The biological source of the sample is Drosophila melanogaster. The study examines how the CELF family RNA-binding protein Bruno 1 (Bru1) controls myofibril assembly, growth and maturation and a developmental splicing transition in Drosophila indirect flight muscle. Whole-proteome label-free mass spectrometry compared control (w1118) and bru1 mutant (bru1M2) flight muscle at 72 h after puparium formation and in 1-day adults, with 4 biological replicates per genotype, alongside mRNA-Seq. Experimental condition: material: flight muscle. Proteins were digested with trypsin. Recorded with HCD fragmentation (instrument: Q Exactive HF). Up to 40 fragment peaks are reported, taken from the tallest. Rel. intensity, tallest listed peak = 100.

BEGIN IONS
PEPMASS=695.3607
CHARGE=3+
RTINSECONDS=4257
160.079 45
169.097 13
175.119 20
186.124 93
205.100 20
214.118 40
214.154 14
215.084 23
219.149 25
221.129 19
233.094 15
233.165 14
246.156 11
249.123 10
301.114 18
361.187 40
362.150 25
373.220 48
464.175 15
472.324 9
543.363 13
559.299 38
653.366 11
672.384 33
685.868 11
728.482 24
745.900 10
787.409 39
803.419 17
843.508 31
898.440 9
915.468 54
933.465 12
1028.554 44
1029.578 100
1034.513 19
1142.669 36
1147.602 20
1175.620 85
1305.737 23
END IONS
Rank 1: MTFVDGQYIWDK[Carbamidomethyl]ALLAR
Confidence in the match: high
Modifications: carbamidomethylation on K12; Calculated mass: 2083.0561 Da; Precursor error: +2.0 ppm; Backbone bonds with an ion: 12 of 16; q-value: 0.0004; Species: Drosophila melanogaster
Identified fragments:
- 175.119: y1+
- 205.100: a2+
- 215.084: b2-H2O+
- 233.094: b2+
- 246.156: y2+
- 301.114: internal-DGQ
- 362.150: b3-H2O+
- 464.175: internal-DGQY
- 472.324: y4+
- 543.363: y5+
- 653.366: y10++
- 728.482: y6+
- 745.900: y12++
- 803.419: y13++
- 843.508: y7+
- 1029.578: y8+
- 1142.669: y9+
- 1305.737: y10+